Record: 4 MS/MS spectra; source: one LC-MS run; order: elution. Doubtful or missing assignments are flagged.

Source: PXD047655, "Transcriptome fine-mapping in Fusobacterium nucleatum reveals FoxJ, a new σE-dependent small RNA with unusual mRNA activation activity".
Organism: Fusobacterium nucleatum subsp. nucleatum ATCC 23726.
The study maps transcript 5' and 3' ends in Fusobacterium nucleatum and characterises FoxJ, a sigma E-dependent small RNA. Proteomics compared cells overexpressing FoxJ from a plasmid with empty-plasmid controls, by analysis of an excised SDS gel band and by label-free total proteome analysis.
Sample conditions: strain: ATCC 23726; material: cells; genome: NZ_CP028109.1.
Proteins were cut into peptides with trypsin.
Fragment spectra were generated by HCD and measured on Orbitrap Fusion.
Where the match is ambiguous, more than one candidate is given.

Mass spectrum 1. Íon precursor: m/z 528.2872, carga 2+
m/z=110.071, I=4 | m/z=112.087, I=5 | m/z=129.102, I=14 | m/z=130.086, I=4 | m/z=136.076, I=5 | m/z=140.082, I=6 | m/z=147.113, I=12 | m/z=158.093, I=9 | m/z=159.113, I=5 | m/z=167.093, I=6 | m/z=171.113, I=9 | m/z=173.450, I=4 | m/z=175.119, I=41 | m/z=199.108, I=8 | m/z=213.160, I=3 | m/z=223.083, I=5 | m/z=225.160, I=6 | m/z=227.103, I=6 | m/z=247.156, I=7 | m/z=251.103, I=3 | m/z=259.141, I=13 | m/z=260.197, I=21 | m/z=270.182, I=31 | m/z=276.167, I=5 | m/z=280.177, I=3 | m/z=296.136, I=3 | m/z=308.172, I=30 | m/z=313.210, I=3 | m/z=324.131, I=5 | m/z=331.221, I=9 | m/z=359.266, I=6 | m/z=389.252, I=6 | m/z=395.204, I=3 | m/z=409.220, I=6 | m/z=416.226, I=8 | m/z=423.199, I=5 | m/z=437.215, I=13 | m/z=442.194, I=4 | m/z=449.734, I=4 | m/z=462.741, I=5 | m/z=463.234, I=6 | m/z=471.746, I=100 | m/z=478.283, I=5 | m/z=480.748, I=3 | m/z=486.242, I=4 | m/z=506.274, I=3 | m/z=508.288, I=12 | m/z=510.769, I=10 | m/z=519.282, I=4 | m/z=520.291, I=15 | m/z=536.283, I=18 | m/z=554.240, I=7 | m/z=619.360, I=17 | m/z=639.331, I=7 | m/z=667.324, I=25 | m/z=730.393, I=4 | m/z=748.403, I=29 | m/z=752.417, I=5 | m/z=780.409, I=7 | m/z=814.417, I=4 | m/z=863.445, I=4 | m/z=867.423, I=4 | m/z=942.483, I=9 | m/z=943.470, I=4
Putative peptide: IH[Carbamidomethyl]EVMITR - likely, 75%
Peak annotations:
m/z=110.071, I=4 imm(H) | m/z=112.087, I=5 imm(R-NH3) | m/z=129.102, I=14 ? | m/z=130.086, I=4 ? | m/z=136.076, I=5 ? | m/z=140.082, I=6 ? | m/z=147.113, I=12 ? | m/z=158.093, I=9 y1-NH3 | m/z=159.113, I=5 ? | m/z=167.093, I=6 ? | m/z=171.113, I=9 ? | m/z=173.450, I=4 ? | m/z=175.119, I=41 y1 | m/z=199.108, I=8 ? | m/z=213.160, I=3 ? | m/z=223.083, I=5 ? | m/z=225.160, I=6 ? | m/z=227.103, I=6 ? | m/z=247.156, I=7 ? | m/z=251.103, I=3 ? | m/z=259.141, I=13 y2-NH3 | m/z=260.197, I=21 ? | m/z=270.182, I=31 ? | m/z=276.167, I=5 y2 | m/z=280.177, I=3 a2 | m/z=296.136, I=3 H[Carbamidomethyl]E-CO internal | m/z=308.172, I=30 b2 | m/z=313.210, I=3 ? | m/z=324.131, I=5 H[Carbamidomethyl]E internal | m/z=331.221, I=9 ? | m/z=359.266, I=6 ? | m/z=389.252, I=6 y3 | m/z=395.204, I=3 ? | m/z=409.220, I=6 a3 | m/z=416.226, I=8 ? | m/z=423.199, I=5 H[Carbamidomethyl]EV internal | m/z=437.215, I=13 b3 | m/z=442.194, I=4 ? | m/z=449.734, I=4 ? | m/z=462.741, I=5 y7-H2O^2 | m/z=463.234, I=6 y7-NH3^2 | m/z=471.746, I=100 y7^2 | m/z=478.283, I=5 ? | m/z=480.748, I=3 ? | m/z=486.242, I=4 ? | m/z=506.274, I=3 ? | m/z=508.288, I=12 a4 | m/z=510.769, I=10 ? | m/z=519.282, I=4 prec-H2O^2 | m/z=520.291, I=15 y4 | m/z=536.283, I=18 b4 | m/z=554.240, I=7 H[Carbamidomethyl]EVM internal | m/z=619.360, I=17 y5 | m/z=639.331, I=7 a5 | m/z=667.324, I=25 b5 | m/z=730.393, I=4 y6-H2O | m/z=748.403, I=29 y6 | m/z=752.417, I=5 a6 | m/z=780.409, I=7 b6 | m/z=814.417, I=4 ? | m/z=863.445, I=4 b7-H2O | m/z=867.423, I=4 ? | m/z=942.483, I=9 y7 | m/z=943.470, I=4 ?

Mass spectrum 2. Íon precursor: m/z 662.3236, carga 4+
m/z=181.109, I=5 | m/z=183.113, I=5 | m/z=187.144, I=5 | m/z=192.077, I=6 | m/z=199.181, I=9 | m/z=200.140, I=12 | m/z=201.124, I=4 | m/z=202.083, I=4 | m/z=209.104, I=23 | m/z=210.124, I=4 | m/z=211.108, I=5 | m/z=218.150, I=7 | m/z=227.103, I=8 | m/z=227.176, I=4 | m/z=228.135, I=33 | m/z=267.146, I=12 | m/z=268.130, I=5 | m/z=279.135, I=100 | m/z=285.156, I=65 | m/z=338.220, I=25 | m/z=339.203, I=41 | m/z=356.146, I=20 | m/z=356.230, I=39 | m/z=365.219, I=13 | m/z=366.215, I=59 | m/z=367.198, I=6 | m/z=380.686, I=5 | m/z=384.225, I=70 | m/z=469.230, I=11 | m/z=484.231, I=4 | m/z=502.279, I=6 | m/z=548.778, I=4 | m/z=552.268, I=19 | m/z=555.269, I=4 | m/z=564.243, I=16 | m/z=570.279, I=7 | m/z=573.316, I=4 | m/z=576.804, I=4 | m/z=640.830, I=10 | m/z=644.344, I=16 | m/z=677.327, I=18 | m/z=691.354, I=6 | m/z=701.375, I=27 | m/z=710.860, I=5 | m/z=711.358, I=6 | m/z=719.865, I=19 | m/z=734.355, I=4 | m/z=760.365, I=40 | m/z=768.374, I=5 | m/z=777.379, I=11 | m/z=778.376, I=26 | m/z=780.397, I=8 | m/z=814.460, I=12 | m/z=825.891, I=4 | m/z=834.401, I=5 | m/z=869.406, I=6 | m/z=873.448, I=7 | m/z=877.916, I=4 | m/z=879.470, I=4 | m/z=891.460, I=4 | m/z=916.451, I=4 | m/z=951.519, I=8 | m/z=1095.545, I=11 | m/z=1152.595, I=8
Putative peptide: AHPEELTISNN[Deamidated]GTGASNHIGAAHFAK as its M+1 isotope - probable, 90%
Peak annotations:
m/z=181.109, I=5 a2 | m/z=183.113, I=5 y3^2 | m/z=187.144, I=5 ? | m/z=192.077, I=6 ? | m/z=199.181, I=9 ? | m/z=200.140, I=12 y2-H2O | m/z=201.124, I=4 y2-NH3 | m/z=202.083, I=4 ? | m/z=209.104, I=23 b2 | m/z=210.124, I=4 ? | m/z=211.108, I=5 ? | m/z=218.150, I=7 y2 | m/z=227.103, I=8 ? | m/z=227.176, I=4 ? | m/z=228.135, I=33 ? | m/z=267.146, I=12 ? | m/z=268.130, I=5 ? | m/z=279.135, I=100 ? | m/z=285.156, I=65 ? | m/z=338.220, I=25 ? | m/z=339.203, I=41 ? | m/z=356.146, I=20 PEE internal | m/z=356.230, I=39 ? | m/z=365.219, I=13 y3 | m/z=366.215, I=59 ? | m/z=367.198, I=6 ? | m/z=380.686, I=5 b7-H2O^2 | m/z=384.225, I=70 ? | m/z=469.230, I=11 PEEL internal | m/z=484.231, I=4 ? | m/z=502.279, I=6 y4 | m/z=548.778, I=4 ? | m/z=552.268, I=19 ? | m/z=555.269, I=4 ? | m/z=564.243, I=16 b5 | m/z=570.279, I=7 PEELT internal | m/z=573.316, I=4 y5 | m/z=576.804, I=4 y11^2 | m/z=640.830, I=10 y13^2 | m/z=644.344, I=16 ? | m/z=677.327, I=18 b6 | m/z=691.354, I=6 y14^2 | m/z=701.375, I=27 y7 | m/z=710.860, I=5 y15-H2O^2 | m/z=711.358, I=6 y15-NH3^2 | m/z=719.865, I=19 y15^2 | m/z=734.355, I=4 ? | m/z=760.365, I=40 b7-H2O | m/z=768.374, I=5 y16-H2O^2 | m/z=777.379, I=11 y16^2 | m/z=778.376, I=26 b7 | m/z=780.397, I=8 ? | m/z=814.460, I=12 y8 | m/z=825.891, I=4 y17-NH3^2 | m/z=834.401, I=5 y17^2 | m/z=869.406, I=6 y18-NH3^2 | m/z=873.448, I=7 b8-H2O | m/z=877.916, I=4 y18^2 | m/z=879.470, I=4 ? | m/z=891.460, I=4 b8 | m/z=916.451, I=4 ? | m/z=951.519, I=8 y9 | m/z=1095.545, I=11 ? | m/z=1152.595, I=8 y11

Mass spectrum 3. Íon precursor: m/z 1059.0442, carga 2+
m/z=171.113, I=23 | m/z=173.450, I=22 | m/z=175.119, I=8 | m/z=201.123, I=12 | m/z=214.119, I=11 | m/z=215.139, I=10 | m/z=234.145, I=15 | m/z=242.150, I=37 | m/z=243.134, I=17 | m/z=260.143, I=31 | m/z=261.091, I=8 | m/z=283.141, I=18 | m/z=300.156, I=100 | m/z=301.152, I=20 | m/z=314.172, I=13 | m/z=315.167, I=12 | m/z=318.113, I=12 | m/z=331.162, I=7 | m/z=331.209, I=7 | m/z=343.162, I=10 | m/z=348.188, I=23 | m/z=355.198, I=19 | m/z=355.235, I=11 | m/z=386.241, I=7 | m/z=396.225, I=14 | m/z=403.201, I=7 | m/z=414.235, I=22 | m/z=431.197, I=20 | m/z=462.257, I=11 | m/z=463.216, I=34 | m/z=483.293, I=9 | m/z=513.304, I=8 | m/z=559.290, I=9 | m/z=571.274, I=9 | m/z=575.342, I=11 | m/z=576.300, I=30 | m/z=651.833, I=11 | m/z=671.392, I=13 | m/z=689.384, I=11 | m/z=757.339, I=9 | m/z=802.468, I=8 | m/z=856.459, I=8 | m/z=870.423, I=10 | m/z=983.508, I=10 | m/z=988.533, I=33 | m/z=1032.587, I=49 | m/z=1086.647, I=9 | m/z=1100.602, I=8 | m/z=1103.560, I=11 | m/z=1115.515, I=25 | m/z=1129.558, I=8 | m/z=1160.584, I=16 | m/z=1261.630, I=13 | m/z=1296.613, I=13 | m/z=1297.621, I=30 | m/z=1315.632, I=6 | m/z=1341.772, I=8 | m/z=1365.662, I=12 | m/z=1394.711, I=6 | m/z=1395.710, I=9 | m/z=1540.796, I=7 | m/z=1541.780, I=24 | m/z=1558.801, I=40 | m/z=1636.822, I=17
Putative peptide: LGEMKPSLTGN[Deamidated]GELIIDNSK - confident, 99%
Peak annotations:
m/z=171.113, I=23 b2 | m/z=173.450, I=22 ? | m/z=175.119, I=8 ? | m/z=201.123, I=12 SL internal | m/z=214.119, I=11 ? | m/z=215.139, I=10 LT internal | m/z=234.145, I=15 y2 | m/z=242.150, I=37 ? | m/z=243.134, I=17 EL internal | m/z=260.143, I=31 MK internal | m/z=261.091, I=8 EM internal | m/z=283.141, I=18 ? | m/z=300.156, I=100 b3 | m/z=301.152, I=20 ? | m/z=314.172, I=13 ? | m/z=315.167, I=12 ? | m/z=318.113, I=12 GEM internal | m/z=331.162, I=7 y3-NH3 | m/z=331.209, I=7 ? | m/z=343.162, I=10 IDN internal | m/z=348.188, I=23 y3 | m/z=355.198, I=19 ? | m/z=355.235, I=11 ? | m/z=386.241, I=7 ? | m/z=396.225, I=14 ? | m/z=403.201, I=7 a4 | m/z=414.235, I=22 ? | m/z=431.197, I=20 b4 | m/z=462.257, I=11 ? | m/z=463.216, I=34 y4 | m/z=483.293, I=9 ? | m/z=513.304, I=8 ? | m/z=559.290, I=9 b5 | m/z=571.274, I=9 PSLTGN[Deamidated] internal | m/z=575.342, I=11 ? | m/z=576.300, I=30 y5 | m/z=651.833, I=11 ? | m/z=671.392, I=13 ? | m/z=689.384, I=11 y6 | m/z=757.339, I=9 ? | m/z=802.468, I=8 y7 | m/z=856.459, I=8 b8 | m/z=870.423, I=10 ? | m/z=983.508, I=10 ? | m/z=988.533, I=33 y9 | m/z=1032.587, I=49 ? | m/z=1086.647, I=9 ? | m/z=1100.602, I=8 ? | m/z=1103.560, I=11 y10 | m/z=1115.515, I=25 ? | m/z=1129.558, I=8 b11 | m/z=1160.584, I=16 y11 | m/z=1261.630, I=13 y12 | m/z=1296.613, I=13 ? | m/z=1297.621, I=30 b13-H2O | m/z=1315.632, I=6 b13 | m/z=1341.772, I=8 ? | m/z=1365.662, I=12 ? | m/z=1394.711, I=6 ? | m/z=1395.710, I=9 ? | m/z=1540.796, I=7 y15-H2O | m/z=1541.780, I=24 b15 | m/z=1558.801, I=40 y15 | m/z=1636.822, I=17 ?

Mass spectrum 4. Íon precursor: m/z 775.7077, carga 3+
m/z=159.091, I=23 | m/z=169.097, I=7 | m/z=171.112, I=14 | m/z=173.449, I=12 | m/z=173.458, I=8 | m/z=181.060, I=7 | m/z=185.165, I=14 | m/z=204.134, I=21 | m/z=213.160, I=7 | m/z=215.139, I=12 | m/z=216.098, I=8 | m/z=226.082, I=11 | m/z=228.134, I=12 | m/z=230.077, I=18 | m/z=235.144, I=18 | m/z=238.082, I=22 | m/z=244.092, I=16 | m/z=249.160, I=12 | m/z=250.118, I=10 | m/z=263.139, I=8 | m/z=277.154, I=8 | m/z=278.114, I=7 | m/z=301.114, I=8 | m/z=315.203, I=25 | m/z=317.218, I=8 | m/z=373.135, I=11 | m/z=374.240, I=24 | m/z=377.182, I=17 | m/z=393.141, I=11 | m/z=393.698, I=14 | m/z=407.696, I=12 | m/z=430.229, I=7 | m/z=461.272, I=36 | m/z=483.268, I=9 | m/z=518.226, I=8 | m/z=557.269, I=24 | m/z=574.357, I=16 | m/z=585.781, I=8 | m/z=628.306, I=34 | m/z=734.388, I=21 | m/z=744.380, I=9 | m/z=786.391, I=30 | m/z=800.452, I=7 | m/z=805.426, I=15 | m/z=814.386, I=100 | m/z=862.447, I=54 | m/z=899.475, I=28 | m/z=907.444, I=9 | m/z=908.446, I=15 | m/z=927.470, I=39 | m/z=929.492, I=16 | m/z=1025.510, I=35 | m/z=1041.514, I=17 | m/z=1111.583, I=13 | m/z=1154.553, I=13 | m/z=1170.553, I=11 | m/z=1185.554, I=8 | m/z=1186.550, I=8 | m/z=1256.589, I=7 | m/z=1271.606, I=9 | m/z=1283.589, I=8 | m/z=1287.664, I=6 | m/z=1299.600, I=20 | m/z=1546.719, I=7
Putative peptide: LGRDDAWINEEYGAC[Carbamidomethyl]LSGLGK as its M+1 isotope - confident, 99%
Peak annotations:
m/z=159.091, I=23 imm(W) | m/z=169.097, I=7 ? | m/z=171.112, I=14 b2 | m/z=173.449, I=12 ? | m/z=173.458, I=8 ? | m/z=181.060, I=7 ? | m/z=185.165, I=14 ? | m/z=204.134, I=21 y2 | m/z=213.160, I=7 ? | m/z=215.139, I=12 ? | m/z=216.098, I=8 NE-CO internal | m/z=226.082, I=11 NE-H2O internal | m/z=228.134, I=12 IN internal | m/z=230.077, I=18 ? | m/z=235.144, I=18 ? | m/z=238.082, I=22 ? | m/z=244.092, I=16 NE internal | m/z=249.160, I=12 ? | m/z=250.118, I=10 ? | m/z=263.139, I=8 ? | m/z=277.154, I=8 ? | m/z=278.114, I=7 ? | m/z=301.114, I=8 ? | m/z=315.203, I=25 ? | m/z=317.218, I=8 y3 | m/z=373.135, I=11 NEE internal | m/z=374.240, I=24 y4 | m/z=377.182, I=17 ? | m/z=393.141, I=11 ? | m/z=393.698, I=14 ? | m/z=407.696, I=12 b7^2 | m/z=430.229, I=7 ? | m/z=461.272, I=36 y5 | m/z=483.268, I=9 ? | m/z=518.226, I=8 ? | m/z=557.269, I=24 b5 | m/z=574.357, I=16 y6 | m/z=585.781, I=8 b10^2 | m/z=628.306, I=34 b6 | m/z=734.388, I=21 y7 | m/z=744.380, I=9 ? | m/z=786.391, I=30 a7 | m/z=800.452, I=7 ? | m/z=805.426, I=15 y8 | m/z=814.386, I=100 b7 | m/z=862.447, I=54 y9 | m/z=899.475, I=28 a8 | m/z=907.444, I=9 ? | m/z=908.446, I=15 ? | m/z=927.470, I=39 b8 | m/z=929.492, I=16 ? | m/z=1025.510, I=35 y10 | m/z=1041.514, I=17 b9 | m/z=1111.583, I=13 ? | m/z=1154.553, I=13 y11 | m/z=1170.553, I=11 b10 | m/z=1185.554, I=8 ? | m/z=1186.550, I=8 ? | m/z=1256.589, I=7 ? | m/z=1271.606, I=9 a11 | m/z=1283.589, I=8 y12 | m/z=1287.664, I=6 ? | m/z=1299.600, I=20 b11 | m/z=1546.719, I=7 ?